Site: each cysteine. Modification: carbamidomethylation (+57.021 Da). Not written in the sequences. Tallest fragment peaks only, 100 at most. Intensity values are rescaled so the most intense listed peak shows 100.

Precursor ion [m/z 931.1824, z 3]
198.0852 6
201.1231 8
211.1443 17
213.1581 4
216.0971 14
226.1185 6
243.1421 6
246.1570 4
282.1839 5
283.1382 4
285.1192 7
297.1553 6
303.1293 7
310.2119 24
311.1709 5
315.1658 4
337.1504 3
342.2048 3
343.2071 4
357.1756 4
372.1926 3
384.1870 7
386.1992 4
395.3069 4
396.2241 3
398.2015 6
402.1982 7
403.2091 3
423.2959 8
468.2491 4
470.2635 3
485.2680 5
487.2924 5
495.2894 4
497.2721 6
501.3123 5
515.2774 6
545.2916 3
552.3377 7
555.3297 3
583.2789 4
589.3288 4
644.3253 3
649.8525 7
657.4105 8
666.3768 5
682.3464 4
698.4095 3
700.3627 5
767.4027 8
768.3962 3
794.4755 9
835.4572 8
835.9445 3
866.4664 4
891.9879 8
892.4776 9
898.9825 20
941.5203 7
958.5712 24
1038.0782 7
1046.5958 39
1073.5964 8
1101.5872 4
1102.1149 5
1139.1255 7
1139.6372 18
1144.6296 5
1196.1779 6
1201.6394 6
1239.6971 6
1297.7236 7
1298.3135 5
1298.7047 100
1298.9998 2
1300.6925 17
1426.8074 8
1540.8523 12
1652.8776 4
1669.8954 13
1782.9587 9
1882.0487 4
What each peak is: y2 +AR 246.1570 | y5 +GVV 501.3123 | y7 +GV 657.4105 | y10 +STL 958.5712 | y11 +N(+0.98) 1073.5964 | y12 +A 1144.6296 | y13 +G 1201.6394 | y14 +P 1298.7047 | y14²⁺ 649.8525 | y15 +K 1426.8074 | y16 +N 1540.8523 | y17 +E 1669.8954 | y17²⁺ 835.4572 | y18 +I 1782.9587 | y18²⁺ 891.9879 | y19 +V 1882.0487 | y19²⁺ 941.5203 | y21²⁺ +PI 1046.5958 | y23²⁺ +GQ 1139.1255 | b3 +VSQ 315.1658 | b4 +S 402.1982 | b5 +L 515.2774 | b7 +GQ 700.3627 | y17-NH3 1652.8776 | y21-NH3²⁺ 1038.0782 | y22-NH3²⁺ 1102.1149 | b3-H2O 297.1553 | b4-H2O 384.1870 | b5-H2O 497.2721 | b7-H2O 682.3464 | b9-H2O 892.4776 | b27-NH3²⁺ 1300.6925 | int SQ-H2O 198.0852 | int SL 201.1231 | int PI 211.1443 | int IV 213.1581 | int SQ 216.0971 | int QP 226.1185 | int GQP 283.1382 | int SQS-H2O 285.1192 | int SQS 303.1293 | int PIV 310.2119 | int VIE 342.2048 | int IEN 357.1756 | int LGQP 396.2241 | int PIVI 423.2959 | int IENK 485.2680 | int PIVIE 552.3377 | y23²⁺ iso1 1139.6372
Suggested sequence: VSQSLGQPIVIENKPGAN(+0.98)STLGVGVVAR [99%]
Modified residues: deamidation on N18
Mass error: +0.5 ppm
Explained intensity: 76%
Backbone bonds with an ion: 17 of 27
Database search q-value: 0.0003
From protein: Extra-cytoplasmic Solute Receptor (bug, Q1LGY3)
Position in protein: 78-105
Organism: Cupriavidus metallidurans
Measured neutral mass: 2790.525 Da
Order taken from the database: V1-Q3, G6-Q7, P8-I9, S19-L21, G22-V23, G24-V26, A27-R28

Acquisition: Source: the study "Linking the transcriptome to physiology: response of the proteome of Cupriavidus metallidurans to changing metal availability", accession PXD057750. The sample was taken from Cupriavidus metallidurans CH34. Digest: trypsin. Data were collected with HCD fragmentation on Orbitrap Exploris 480.